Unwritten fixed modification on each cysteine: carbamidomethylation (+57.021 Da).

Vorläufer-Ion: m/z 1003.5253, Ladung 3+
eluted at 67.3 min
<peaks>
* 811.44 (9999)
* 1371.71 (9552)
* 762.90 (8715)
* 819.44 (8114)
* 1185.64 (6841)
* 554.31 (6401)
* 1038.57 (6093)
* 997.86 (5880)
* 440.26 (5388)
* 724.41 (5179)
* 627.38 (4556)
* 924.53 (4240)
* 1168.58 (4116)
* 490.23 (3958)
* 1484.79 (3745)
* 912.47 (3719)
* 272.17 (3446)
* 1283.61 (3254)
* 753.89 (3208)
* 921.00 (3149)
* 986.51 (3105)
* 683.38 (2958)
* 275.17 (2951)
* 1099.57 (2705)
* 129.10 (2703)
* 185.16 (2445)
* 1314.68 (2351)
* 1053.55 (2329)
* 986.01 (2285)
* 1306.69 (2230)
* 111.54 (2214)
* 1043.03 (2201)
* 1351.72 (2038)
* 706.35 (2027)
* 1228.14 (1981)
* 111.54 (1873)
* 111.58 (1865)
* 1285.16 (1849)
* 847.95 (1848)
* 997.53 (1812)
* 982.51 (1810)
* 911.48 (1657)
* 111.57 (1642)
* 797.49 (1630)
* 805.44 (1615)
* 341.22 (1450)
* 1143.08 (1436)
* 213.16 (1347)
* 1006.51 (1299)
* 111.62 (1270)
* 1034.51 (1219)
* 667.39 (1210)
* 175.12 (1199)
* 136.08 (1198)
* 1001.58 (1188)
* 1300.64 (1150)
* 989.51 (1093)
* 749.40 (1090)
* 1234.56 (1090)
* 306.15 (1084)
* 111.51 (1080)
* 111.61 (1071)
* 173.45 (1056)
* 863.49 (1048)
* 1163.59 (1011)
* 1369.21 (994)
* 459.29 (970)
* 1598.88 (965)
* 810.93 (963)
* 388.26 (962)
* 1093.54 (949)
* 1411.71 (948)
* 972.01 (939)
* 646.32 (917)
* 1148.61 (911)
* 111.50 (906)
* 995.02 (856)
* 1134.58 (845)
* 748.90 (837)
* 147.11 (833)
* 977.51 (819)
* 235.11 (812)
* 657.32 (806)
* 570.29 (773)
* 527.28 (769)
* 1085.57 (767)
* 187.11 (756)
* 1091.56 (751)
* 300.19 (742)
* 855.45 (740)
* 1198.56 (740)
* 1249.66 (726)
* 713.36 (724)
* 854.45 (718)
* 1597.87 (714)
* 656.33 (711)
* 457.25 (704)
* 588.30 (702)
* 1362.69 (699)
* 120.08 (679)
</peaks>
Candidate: VLQGERPMAADDKLLGEFNLSGINPAPR (confidence 0.99)
Theoretical neutral mass: 3007.5549 Da
Error: -0.3 ppm
Intensity explained: 70%
Backbone bonds with an ion: 23 of 27
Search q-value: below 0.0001
Measured neutral mass: 3007.554 Da
Assigned peaks: 175.12 is y1 | 272.17 is y2 | 440.26 is y4 | 554.31 is y5 | 667.39 is y6 | 724.41 is y7 | 811.44 is y8 | 924.53 is y9 | 1038.57 is y10 | 1185.64 is y11 | 1314.68 is y12 | 1371.71 is y13 | 1484.79 is y14 | 1597.87 is y15 | 863.49 is y16^2 | 921.00 is y17^2 | 1163.59 is y22^2 | 213.16 is b2 | 341.22 is b3 | 527.28 is b5 | 683.38 is b6 | 911.48 is b8 | 982.51 is b9 | 1053.55 is b10 | 1168.58 is b11 | 1283.61 is b12 | 1411.71 is b13 | 706.35 is b13^2 | 762.90 is b14^2 | 819.44 is b15^2 | 847.95 is b16^2 | 912.47 is b17^2 | 986.01 is b18^2 | 1043.03 is b19^2 | 1099.57 is b20^2 | 1143.08 is b21^2 | 1228.14 is b23^2 | 1285.16 is b24^2 | 1369.21 is b26^2 | 753.89 is b14-H2O^2 | 810.93 is b15-NH3^2 | 1034.51 is b19-NH3^2 | 1134.58 is b21-NH3^2 | 185.16 is a2 | 997.53 is p-H2O^3 | 997.86 is p-NH3^3 | 120.08 is F immonium | 986.51 is b18^2 isotope | 1598.88 is y15 isotope

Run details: Recorded for this sample: organism: mouse cecal microbiota; treatment: 100% U-13C glucose labelling; medium: deoxygenated M9 medium with 0.3 g/L sodium thioglycolate; setting: anaerobic incubation. The peptides result from digestion with trypsin. Fragmentation was carried out by HCD, with Orbitrap Fusion Lumos as the instrument.